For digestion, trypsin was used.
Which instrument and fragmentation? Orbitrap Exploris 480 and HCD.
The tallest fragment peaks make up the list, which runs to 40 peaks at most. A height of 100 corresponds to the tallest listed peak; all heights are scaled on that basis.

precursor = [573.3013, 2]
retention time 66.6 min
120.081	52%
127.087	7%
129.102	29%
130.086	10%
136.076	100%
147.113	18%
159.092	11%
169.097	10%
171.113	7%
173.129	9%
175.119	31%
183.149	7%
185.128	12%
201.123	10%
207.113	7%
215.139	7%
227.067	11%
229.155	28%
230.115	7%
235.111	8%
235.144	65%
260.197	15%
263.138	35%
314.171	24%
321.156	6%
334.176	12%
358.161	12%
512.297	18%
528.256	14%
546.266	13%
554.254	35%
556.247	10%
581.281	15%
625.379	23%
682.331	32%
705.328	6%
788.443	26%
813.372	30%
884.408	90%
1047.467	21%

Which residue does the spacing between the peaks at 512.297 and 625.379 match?
The match is leucine or isoleucine (L/I): gap 113.082, residue mass 113.084.

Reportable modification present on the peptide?
Yes. To be listed: acetylation on the N-terminus.

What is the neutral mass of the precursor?
1144.588 Da. Working: subtract the proton mass 1.00728 from the m/z, then multiply by 2.

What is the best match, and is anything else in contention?
(+42.01)-SDLYLSHLR (0.90) / (+42.01)-SDLYLSHIR (0.10)
I/L variants: identical fragment masses.

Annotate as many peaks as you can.
| m/z | ion |
|---|---|
| 136.08 | imm(Y) |
| 175.12 | y1 |
| 788.44 | y6 |
| 625.38 | y5 |
| 512.30 | y4 |
| 358.16 | b3 |
| 227.07 | b2-H2O |
Probable second peptide in the scan: VYAMTGWYR, 2+, precursor 573.77. Ions: b2 263.14, b3 334.18, y4 581.28, y5 682.33, y6 813.37, y7 884.41, y8 1047.47